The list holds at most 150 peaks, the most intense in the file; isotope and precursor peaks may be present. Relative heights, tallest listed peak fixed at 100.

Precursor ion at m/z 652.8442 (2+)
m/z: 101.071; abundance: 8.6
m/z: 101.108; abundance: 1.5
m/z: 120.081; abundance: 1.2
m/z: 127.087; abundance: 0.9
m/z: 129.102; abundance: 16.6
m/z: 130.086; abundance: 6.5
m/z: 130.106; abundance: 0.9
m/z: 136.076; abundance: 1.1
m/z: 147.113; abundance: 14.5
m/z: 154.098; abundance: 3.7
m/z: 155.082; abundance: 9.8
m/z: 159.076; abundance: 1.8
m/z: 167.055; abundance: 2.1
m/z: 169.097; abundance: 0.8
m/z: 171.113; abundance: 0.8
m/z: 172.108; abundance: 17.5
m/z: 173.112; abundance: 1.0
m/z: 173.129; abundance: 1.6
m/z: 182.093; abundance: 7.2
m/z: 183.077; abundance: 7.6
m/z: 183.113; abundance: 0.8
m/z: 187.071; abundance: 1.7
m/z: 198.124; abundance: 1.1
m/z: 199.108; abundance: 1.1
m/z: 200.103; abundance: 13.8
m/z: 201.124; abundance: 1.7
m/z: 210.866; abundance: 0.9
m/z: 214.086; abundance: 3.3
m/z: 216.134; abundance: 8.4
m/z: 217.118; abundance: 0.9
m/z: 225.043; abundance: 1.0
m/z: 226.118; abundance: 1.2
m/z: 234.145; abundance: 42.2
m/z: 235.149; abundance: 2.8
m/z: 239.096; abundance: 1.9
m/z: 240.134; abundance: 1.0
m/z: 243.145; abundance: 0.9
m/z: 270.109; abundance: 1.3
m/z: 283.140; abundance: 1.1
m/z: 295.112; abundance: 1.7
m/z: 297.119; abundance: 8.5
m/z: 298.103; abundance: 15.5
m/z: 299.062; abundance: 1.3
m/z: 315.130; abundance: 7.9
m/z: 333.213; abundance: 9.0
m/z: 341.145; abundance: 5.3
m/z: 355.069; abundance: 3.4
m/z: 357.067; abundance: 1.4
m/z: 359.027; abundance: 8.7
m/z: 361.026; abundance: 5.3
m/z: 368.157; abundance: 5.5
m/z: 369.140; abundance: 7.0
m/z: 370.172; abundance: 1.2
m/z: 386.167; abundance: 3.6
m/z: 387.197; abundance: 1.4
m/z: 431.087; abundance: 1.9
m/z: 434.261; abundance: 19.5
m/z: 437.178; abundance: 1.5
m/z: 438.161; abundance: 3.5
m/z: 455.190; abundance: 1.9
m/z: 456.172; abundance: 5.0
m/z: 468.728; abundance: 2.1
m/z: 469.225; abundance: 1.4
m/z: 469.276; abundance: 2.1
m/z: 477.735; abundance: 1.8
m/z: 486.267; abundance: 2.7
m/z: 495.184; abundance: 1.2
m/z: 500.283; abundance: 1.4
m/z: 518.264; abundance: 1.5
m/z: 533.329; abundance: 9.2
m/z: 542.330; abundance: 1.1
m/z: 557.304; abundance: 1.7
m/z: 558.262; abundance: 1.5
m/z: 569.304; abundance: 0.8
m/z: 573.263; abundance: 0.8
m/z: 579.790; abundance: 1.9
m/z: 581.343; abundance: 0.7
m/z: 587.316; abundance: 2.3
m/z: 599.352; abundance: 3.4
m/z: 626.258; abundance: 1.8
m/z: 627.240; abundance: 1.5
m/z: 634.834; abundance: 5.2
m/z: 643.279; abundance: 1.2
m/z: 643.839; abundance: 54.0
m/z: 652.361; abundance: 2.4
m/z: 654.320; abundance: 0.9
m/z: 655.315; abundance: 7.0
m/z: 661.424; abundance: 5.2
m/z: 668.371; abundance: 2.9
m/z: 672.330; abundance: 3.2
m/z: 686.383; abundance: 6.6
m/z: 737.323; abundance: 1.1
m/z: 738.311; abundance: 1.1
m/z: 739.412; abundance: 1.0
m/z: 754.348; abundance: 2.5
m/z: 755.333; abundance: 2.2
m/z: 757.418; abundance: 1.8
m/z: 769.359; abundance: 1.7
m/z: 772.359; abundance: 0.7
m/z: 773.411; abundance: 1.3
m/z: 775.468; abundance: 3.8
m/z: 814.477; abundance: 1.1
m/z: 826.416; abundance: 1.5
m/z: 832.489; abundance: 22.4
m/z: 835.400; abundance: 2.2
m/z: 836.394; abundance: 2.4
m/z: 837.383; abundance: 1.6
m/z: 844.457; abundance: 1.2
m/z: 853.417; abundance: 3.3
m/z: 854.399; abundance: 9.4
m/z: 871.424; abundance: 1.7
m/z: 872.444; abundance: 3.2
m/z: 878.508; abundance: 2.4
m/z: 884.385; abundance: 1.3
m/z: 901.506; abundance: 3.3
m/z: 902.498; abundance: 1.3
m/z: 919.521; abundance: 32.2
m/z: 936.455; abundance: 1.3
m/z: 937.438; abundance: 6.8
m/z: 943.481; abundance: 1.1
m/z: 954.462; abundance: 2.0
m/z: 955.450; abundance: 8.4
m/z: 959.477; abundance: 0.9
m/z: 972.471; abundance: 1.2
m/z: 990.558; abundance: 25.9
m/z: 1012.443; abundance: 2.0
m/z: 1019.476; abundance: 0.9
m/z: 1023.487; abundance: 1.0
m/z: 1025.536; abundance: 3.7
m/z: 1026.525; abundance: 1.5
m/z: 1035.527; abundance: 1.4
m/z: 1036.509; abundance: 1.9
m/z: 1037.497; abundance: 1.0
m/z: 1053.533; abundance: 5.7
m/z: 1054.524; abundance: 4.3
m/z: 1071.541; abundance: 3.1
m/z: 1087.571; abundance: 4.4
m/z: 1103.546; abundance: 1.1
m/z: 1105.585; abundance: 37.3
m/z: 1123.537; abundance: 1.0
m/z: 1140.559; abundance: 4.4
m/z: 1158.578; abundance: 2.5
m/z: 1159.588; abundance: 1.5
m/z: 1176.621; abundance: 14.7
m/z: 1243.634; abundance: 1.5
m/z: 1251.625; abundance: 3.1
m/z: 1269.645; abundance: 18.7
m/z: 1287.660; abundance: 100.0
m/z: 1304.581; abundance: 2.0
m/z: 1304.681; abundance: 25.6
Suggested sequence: QADASGNKVTVSK [very strong, 99%]
PTMs: none; Elemental formula: C53H93N17O21; Intensity explained: 65%; Cleavages seen: 12 of 12; From protein: Uncharacterized protein (NVIE_016740, A0A060HS03); Organism: Nitrososphaera viennensis; Precursor neutral mass: 1303.674 Da; Termini: one end was not made by the enzyme; Order not fixed by the main ion series: none
Assignments:
ion	m/z
a1	101.071
imm(K)	101.108
y1-H2O	129.102
y1-NH3	130.086
y1-H2O isotope	130.106
y1	147.113
internal-AS	159.076
a2	172.108
a2 isotope	173.112
internal-VT-CO	173.129
b2-H2O	182.093
b2-NH3	183.077
internal-VT-H2O	183.113
internal-AD	187.071
b2	200.103
internal-VT	201.124
y2-H2O	216.134
y2-NH3	217.118
y2	234.145
y2 isotope	235.149
internal-NK	243.145
b3-H2O	297.119
b3-NH3	298.103
b3	315.130
y3	333.213
b4-H2O	368.157
b4-NH3	369.140
b4	386.167
internal-SGNK	387.197
y4	434.261
b5-H2O	455.190
b5-NH3	456.172
b10-H2O(2+)	477.735
y5	533.329
b12(2+)	579.790
b7-H2O	626.258
b7-NH3	627.240
precursor-H2O(2+)	643.839
y6	661.424
b8-H2O	754.348
b8-NH3	755.333
b8	772.359
y7	775.468
y8-H2O	814.477
y8	832.489
b9-H2O	853.417
b9-NH3	854.399
b9	871.424
y9-H2O	901.506
y9-NH3	902.498
y9	919.521
b10-H2O	954.462
b10-NH3	955.450
b10	972.471
y10	990.558
b11-H2O	1053.533
b11-NH3	1054.524
b11	1071.541
y11-H2O	1087.571
y11	1105.585
b12-H2O	1140.559
b12	1158.578
b12 isotope	1159.588
y12	1176.621
precursor	1304.681

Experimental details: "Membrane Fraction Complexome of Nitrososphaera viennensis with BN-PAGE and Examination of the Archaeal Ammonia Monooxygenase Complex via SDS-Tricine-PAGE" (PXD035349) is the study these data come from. Organism: Nitrososphaera viennensis EN76. Recorded for this sample: strain: EN76; material: membrane fraction; medium: freshwater medium with ammonium chloride and pyruvate; setting: continuous bioreactor culture; extract: n-dodecyl-beta-D-maltoside solubilised membrane proteins, gel bands. Digest: trypsin. MS used: Q Exactive HF. Note that fragments of known charge are reported as if singly charged.